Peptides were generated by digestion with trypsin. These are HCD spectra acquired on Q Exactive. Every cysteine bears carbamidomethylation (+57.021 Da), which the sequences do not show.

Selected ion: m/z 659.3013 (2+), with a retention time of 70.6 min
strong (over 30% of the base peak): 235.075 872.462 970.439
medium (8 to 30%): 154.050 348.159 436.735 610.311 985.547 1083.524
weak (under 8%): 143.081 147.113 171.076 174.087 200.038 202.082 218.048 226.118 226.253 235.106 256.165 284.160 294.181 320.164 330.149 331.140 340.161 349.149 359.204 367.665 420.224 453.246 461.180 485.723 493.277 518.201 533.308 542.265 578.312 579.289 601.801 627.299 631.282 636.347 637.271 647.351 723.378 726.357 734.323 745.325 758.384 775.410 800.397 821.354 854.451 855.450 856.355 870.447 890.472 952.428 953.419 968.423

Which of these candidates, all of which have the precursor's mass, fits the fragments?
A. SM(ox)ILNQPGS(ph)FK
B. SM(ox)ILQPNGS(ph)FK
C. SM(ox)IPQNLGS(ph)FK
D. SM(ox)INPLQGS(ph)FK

The answer is C. Ion matches (b and y): 11 for A, 11 for B, 13 for C and 11 for D.

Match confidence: 0.99
Peak identities:
y_1 147.113
y_2 294.181
y_3 461.180
y_4 518.201
y_5 631.282
y_6 745.325
y_8 970.439
y_8²⁺ 485.723
y_9 1083.524
y_9²⁺ 542.265
b_2 235.075
b_3 348.159
b_7 800.397
y_4-H3PO4 420.224
y_5-H3PO4 533.308
y_6-H3PO4 647.351
y_7-H3PO4 775.410
y_7-NH3 856.355
y_8-H3PO4 872.462
y_8-H2O 952.428
y_8-NH3 953.419
y_8-H3PO4²⁺ 436.735
y_9-H3PO4 985.547
y_9-H3PO4²⁺ 493.277
b_2-CH4SO 171.076
b_3-CH4SO 284.160
b_3-H2O 330.149
a_3 320.164
prec-H3PO4²⁺ 610.311
prec-CH4SO²⁺ 627.299
int PQ 226.118
int PQN 340.161
int IPQN 453.246